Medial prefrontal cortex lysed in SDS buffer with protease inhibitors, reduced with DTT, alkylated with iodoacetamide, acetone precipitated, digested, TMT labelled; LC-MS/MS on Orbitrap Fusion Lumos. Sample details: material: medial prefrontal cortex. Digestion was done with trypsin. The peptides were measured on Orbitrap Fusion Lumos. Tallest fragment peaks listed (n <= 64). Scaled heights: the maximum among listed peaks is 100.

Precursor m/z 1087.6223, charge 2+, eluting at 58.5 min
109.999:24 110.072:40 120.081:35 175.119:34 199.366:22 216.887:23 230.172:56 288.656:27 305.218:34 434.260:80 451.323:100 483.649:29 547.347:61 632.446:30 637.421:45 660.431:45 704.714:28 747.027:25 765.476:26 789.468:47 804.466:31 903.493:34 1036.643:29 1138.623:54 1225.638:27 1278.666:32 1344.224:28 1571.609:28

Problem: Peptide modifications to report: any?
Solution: Reportable modification: yes; a TMTpro tag on the N-terminus and a TMTpro tag on K14.

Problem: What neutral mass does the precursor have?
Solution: From (m/z − 1.00728) × 2 we get 2173.230 Da.

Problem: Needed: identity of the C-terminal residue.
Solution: Lysine, K.

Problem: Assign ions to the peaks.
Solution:
- F immonium, 120.081
- whole tag, 305.218
- b1, 434.260
- y1, 451.323
- b2, 547.347
- a3, 632.446
- y3, 637.421
- b3, 660.431
- y4, 765.476
- b4, 789.468
- y7, 1036.643
- b7, 1138.623
- b8, 1225.638
- b9-18, 1278.666

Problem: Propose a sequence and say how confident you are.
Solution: {"[TMTpro]-ELLESFDSALQSVK[TMTpro]": "very strong, 99%"}

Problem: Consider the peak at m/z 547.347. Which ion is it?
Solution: The peak at m/z 547.347 comes from b2, that is, the first 2 residues (EL), charge 1+.

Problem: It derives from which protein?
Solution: E3 SUMO-protein ligase RanBP2 (Ranbp2, Q9ERU9), residues 257 to 270.

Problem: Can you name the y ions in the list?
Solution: y1, y3, y4 and y7.

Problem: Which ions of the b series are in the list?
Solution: b1, b2, b3, b4, b7 and b8.